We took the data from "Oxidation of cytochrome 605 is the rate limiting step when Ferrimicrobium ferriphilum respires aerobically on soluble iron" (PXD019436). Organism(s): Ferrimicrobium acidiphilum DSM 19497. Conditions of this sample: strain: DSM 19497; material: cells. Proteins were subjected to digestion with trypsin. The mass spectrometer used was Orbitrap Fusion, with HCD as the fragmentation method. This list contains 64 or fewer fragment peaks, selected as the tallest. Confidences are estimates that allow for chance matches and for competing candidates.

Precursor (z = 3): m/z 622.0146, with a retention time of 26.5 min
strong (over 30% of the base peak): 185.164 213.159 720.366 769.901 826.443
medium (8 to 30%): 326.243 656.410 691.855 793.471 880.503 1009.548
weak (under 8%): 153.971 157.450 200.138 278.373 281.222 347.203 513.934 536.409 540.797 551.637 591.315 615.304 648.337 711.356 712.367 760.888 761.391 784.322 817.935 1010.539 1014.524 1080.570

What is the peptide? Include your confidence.
1. VLIVGSNTAESHPVIATR [very high]

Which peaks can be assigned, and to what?
720.366 -> y14++, 769.901 -> y15++, 826.443 -> y16++, 213.159 -> b2, 185.164 -> a2, 656.410 -> y6, 326.243 -> b3, 691.855 -> y13++, 1009.548 -> y9, 880.503 -> y8, 793.471 -> y7, 1080.570 -> y10, 648.337 -> y12++, 761.391 -> y15-NH3++, 347.203 -> y3, 817.935 -> y16-NH3++, 540.797 -> y10++, 591.315 -> y11++, 760.888 -> y15-H2O++, 711.356 -> y14-H2O++

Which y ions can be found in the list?
y3, y6, y7, y8, y9, y10, y11, y12, y13, y14, y15 and y16.

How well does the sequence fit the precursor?
Compared with the calculated m/z (622.0144), the error amounts to +0.3 ppm.